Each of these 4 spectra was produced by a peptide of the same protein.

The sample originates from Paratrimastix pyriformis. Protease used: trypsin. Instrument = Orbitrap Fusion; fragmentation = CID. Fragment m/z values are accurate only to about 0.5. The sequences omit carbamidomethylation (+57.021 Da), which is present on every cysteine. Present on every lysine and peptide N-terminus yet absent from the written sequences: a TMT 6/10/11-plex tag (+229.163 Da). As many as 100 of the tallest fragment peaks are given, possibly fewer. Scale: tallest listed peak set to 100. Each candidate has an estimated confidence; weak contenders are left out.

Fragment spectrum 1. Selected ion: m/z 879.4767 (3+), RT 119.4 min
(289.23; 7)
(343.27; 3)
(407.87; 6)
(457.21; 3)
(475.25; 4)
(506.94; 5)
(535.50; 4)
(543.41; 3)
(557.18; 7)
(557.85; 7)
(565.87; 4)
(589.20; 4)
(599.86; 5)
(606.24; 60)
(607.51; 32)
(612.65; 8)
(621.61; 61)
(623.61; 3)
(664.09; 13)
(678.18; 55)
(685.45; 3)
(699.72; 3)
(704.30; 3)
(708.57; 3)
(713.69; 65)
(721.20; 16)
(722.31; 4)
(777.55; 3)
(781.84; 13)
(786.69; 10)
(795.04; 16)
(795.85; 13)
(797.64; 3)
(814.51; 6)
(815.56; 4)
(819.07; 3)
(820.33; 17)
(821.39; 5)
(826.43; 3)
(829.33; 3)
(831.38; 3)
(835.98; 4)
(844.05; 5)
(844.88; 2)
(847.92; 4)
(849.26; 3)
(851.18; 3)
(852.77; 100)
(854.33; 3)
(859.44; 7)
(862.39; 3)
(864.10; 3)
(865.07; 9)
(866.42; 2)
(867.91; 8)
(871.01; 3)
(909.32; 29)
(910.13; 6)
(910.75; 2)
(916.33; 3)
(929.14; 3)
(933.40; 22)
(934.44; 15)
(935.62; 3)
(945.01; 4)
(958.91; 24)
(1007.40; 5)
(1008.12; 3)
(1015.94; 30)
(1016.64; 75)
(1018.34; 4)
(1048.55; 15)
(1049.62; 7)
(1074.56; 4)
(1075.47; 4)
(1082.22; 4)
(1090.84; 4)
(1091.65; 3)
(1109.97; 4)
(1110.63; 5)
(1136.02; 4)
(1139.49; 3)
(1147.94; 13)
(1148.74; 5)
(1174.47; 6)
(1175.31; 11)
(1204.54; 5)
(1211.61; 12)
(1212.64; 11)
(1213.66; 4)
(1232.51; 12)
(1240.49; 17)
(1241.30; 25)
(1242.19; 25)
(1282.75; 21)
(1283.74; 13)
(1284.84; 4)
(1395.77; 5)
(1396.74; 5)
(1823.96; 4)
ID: INKPTTQIAYDLVDMGENR (firm, 99%)
Peak assignments:
289.23  y2
475.25  y4
606.24  y5
721.20  y6
820.33  y7
933.40  y8
1048.55  y9
1211.61  y10
1282.75  y11
1395.77  y12
1090.84  y17++
1147.94  y18++
343.27  b1
814.51  b3
407.87  b3++
506.94  b5++
621.61  b7++
678.18  b8++
713.69  b9++
795.04  b10++
852.77  b11++
909.32  b12++
958.91  b13++
1015.94  b14++
589.20  y5-NH3
722.31  y6 isotope
815.56  b3 isotope
821.39  y7 isotope
934.44  y8 isotope
1049.62  y9 isotope
1212.64  y10 isotope
1283.74  y11 isotope
1396.74  y12 isotope

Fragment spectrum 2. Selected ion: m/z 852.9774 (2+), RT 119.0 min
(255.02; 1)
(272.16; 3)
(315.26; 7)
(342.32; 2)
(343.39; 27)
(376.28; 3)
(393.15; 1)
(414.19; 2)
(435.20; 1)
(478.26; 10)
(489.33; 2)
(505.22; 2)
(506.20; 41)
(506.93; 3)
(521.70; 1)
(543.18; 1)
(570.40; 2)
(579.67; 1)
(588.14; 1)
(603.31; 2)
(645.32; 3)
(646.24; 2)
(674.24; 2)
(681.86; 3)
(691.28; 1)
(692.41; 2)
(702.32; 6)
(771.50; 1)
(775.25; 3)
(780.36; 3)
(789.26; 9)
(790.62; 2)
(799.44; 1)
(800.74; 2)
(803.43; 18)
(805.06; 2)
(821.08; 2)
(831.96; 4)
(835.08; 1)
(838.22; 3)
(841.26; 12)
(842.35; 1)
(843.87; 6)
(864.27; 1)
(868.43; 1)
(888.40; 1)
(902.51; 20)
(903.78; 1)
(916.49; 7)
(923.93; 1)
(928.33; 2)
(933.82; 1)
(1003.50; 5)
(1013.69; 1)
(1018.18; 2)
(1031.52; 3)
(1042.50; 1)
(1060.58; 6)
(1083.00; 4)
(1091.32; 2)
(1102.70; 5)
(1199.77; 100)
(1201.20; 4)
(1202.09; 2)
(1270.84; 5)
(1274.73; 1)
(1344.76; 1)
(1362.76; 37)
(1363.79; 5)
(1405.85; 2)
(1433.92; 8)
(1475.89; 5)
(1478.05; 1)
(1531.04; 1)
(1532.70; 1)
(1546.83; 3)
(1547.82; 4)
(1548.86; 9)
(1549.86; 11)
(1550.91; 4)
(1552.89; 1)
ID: LYPAELSGPLYPR (firm, 99%)
Peak assignments:
272.16  y2
645.32  y5
702.32  y6
789.26  y7
902.51  y8
1031.52  y9
1102.70  y10
1199.77  y11
1362.76  y12
681.86  y12++
343.39  b1
506.20  b2
674.24  b4
803.43  b5
916.49  b6
1003.50  b7
1060.58  b8
1270.84  b10
1433.92  b11
315.26  a1
478.26  a2
1405.85  a11
1363.79  y12 isotope

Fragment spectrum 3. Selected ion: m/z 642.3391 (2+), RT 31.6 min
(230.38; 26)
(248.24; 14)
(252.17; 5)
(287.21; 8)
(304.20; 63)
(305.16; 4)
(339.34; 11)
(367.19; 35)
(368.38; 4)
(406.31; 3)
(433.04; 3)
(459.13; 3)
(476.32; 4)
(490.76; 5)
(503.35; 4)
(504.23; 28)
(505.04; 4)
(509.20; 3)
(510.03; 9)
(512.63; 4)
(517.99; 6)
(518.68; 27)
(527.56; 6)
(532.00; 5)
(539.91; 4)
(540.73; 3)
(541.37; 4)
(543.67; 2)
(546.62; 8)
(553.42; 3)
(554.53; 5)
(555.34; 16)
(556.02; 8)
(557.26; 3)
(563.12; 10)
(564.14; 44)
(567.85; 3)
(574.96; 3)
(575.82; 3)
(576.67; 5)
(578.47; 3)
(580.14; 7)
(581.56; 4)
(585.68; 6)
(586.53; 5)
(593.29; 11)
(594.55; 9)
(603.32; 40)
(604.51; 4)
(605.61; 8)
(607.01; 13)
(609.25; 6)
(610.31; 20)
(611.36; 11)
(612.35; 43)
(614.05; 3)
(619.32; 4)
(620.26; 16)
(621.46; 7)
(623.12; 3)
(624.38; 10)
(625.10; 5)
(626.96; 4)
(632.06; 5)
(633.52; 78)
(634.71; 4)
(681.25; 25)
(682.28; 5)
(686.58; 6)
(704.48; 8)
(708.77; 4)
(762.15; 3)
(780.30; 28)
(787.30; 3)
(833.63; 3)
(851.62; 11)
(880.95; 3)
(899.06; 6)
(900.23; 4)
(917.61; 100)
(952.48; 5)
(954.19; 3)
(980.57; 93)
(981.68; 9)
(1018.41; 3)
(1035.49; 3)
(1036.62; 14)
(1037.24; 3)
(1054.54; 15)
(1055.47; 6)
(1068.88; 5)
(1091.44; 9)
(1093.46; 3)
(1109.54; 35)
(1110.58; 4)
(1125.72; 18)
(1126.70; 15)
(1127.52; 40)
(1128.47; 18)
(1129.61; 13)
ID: HHVTFEER (firm, 99%)
Peak assignments:
304.20  y2
580.14  y4
681.25  y5
780.30  y6
917.61  y7
367.19  b1
504.23  b2
603.32  b3
704.48  b4
980.57  b6
1109.54  b7
555.34  b7++
563.12  y4-NH3
1091.44  b7-H2O
339.34  a1
476.32  a2
952.48  a6
633.52  parent-H2O++
368.38  b1 isotope
505.04  b2 isotope
604.51  b3 isotope
682.28  y5 isotope
981.68  b6 isotope
1110.58  b7 isotope

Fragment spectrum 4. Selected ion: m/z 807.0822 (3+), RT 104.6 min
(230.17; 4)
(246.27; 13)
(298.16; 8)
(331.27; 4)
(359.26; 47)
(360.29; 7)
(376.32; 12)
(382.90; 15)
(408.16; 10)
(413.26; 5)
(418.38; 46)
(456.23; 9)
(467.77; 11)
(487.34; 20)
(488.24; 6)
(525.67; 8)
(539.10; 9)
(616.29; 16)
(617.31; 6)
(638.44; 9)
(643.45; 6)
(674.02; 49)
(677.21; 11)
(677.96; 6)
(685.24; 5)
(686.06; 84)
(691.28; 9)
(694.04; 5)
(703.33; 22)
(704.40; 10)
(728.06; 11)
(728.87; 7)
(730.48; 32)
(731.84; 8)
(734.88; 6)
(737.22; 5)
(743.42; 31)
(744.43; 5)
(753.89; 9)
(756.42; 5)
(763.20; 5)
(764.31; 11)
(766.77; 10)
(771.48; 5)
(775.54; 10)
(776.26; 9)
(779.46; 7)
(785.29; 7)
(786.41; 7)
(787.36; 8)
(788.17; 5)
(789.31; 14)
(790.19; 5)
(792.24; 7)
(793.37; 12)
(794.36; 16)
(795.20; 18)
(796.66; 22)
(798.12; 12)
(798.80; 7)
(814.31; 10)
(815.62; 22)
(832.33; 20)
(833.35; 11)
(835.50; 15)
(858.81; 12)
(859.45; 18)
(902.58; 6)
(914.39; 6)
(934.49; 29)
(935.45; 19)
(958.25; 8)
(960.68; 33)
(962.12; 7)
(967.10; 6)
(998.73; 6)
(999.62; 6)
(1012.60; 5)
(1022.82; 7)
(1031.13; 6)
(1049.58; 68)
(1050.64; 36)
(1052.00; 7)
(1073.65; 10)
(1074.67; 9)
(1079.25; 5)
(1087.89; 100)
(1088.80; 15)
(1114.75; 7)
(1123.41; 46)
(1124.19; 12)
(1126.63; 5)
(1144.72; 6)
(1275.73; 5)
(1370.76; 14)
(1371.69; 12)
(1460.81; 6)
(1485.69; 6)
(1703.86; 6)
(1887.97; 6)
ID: EPPPNAVDPEALQESEQLAR (firm, 99%)
Peak assignments:
246.27  y2
487.34  y4
616.29  y5
703.33  y6
832.33  y7
960.68  y8
1073.65  y9
1144.72  y10
1370.76  y12
686.06  y12++
1485.69  y13
743.42  y13++
793.37  y14++
456.23  b2
764.31  b5
382.90  b5++
835.50  b6
418.38  b6++
934.49  b7
467.77  b7++
1049.58  b8
1275.73  b10
638.44  b10++
674.02  b11++
730.48  b12++
794.36  b13++
858.81  b14++
902.58  b15++
967.10  b16++
1087.89  b18++
1123.41  b19++
1126.63  y10-H2O
958.25  b16-H2O++
331.27  a1
359.26  y3 or b1
488.24  y4 isotope
617.31  y5 isotope
704.40  y6 isotope
833.35  y7 isotope
935.45  b7 isotope
1050.64  b8 isotope
1371.69  y12 isotope

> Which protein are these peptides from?
Cobalamin synthesis protein P47K (PAPYR_6463, A0ABQ8UME8).

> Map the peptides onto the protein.
EPPPNAVDPEALQESEQLAR (20-39), LYPAELSGPLYPR (607-619), HHVTFEER (742-749), INKPTTQIAYDLVDMGENR (971-989).

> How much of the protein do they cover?
60 of 1007 amino acid residues (6%).